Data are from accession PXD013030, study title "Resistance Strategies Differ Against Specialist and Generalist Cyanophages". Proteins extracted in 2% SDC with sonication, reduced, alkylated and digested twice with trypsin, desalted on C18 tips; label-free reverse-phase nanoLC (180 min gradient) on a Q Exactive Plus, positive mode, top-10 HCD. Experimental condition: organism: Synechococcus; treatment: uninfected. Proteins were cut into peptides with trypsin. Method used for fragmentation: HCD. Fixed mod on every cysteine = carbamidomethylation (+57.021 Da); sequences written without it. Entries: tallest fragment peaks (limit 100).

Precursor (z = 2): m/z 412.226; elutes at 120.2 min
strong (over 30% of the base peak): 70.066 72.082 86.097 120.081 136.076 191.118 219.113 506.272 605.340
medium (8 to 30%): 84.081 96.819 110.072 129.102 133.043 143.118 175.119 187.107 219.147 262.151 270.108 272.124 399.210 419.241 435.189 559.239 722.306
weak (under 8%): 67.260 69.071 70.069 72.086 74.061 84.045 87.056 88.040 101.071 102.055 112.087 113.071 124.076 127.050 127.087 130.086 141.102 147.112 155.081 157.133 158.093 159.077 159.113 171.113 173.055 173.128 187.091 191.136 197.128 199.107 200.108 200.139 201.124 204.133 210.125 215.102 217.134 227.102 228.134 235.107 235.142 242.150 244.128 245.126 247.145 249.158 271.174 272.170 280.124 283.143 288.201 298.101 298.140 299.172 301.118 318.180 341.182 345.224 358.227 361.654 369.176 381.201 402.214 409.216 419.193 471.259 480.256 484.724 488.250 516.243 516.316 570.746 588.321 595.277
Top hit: AFVSPFR (more likely than not)
Precursor neutral mass: 822.437 Da
Peak labels: Imm-P 70.066, Imm-F 120.081, a2 191.118, Imm-V 72.082, y5 605.340, y4 506.272, b2 219.113, y1 175.119, y3 419.241, int(FV-CO) 219.147, int(VS) 187.107, y3-NH3 402.214, int(FV) 247.145, Imm-R-NH3 112.087, b3 318.180, int(VS-CO) 159.113, y1-NH3 158.093, y4-NH3²⁺ 245.126